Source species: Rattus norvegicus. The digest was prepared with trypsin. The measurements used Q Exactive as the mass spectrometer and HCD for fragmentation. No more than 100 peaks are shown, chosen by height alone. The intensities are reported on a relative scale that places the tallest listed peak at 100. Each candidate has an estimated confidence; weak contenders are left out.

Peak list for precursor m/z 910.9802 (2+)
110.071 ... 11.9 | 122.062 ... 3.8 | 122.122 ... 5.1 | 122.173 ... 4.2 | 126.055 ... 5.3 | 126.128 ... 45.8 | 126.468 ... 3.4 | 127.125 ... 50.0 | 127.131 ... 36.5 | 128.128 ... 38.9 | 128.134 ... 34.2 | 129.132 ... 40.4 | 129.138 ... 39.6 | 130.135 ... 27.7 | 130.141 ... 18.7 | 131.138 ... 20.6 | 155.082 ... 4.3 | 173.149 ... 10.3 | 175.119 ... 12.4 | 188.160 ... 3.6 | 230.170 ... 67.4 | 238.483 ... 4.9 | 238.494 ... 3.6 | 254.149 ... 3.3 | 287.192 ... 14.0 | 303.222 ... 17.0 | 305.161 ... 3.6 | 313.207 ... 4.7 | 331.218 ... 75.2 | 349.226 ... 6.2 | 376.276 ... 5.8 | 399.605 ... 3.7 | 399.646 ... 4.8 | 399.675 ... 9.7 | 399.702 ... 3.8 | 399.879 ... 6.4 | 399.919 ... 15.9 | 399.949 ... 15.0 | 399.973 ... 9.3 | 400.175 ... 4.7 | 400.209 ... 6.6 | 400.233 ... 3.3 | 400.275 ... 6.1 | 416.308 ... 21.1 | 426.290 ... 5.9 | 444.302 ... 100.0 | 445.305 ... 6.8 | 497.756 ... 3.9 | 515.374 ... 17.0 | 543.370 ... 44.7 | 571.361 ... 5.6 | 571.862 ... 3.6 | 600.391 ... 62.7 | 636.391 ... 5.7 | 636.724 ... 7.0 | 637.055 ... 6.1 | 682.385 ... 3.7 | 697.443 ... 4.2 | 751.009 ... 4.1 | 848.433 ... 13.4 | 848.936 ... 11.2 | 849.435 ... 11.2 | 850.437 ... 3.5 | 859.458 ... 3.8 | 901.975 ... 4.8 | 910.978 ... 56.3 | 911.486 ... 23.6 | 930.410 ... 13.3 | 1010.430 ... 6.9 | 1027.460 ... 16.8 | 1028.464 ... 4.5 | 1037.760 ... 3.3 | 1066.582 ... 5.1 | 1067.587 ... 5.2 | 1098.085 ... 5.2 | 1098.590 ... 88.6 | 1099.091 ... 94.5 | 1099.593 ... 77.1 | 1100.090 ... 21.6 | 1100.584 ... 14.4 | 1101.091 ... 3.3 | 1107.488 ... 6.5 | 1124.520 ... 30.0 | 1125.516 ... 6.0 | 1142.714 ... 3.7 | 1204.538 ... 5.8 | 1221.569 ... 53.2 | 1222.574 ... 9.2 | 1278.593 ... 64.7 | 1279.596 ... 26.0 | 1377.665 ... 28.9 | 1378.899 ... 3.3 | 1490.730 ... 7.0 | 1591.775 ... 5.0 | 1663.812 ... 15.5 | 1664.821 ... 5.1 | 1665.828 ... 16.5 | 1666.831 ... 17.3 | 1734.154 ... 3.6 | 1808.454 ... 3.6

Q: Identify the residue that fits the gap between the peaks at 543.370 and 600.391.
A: Gap: 57.021 | Match: glycine (G) | Residue mass: 57.021

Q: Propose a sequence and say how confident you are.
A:
#1 (+229.16)-TLVGPPPPSYTC(+57.02)FR | 99%

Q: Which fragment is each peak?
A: y1 175.119, y7 930.410, y8 1027.460, y9 1124.520, y10 1221.569, y11 1278.593, y12 1377.665, b1 331.218, b2 444.302, b3 543.370, b4 600.391, b5 697.443, y2-NH3 305.161, y8-NH3 1010.430, y9-NH3 1107.488, y10-NH3 1204.538, b2-H2O 426.290, a1 303.222, a2 416.308, a3 515.374, precursor-H2O++ 901.975, precursor++ 910.978, int. GP 155.082, int. VGP 254.149, intact tag 230.170, tag reporter 126.128, tag reporter 127.125, tag reporter 127.131, tag reporter 128.128, tag reporter 128.134, tag reporter 129.132, tag reporter 129.138, tag reporter 130.135, tag reporter 130.141, tag reporter 131.138, b2 iso1 445.305, precursor++ iso1 911.486, y8 iso1 1028.464, y9 iso1 1125.516, y10 iso1 1222.574, y11 iso1 1279.596

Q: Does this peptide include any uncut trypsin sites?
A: No, none.

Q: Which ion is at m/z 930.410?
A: The signal at m/z 930.410 corresponds to y7, namely the last 7 residues (PSYTCFR), charge 1+.

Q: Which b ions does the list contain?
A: b1, b2, b3, b4 and b5.

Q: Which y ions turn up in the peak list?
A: y1, y7, y8, y9, y10, y11 and y12.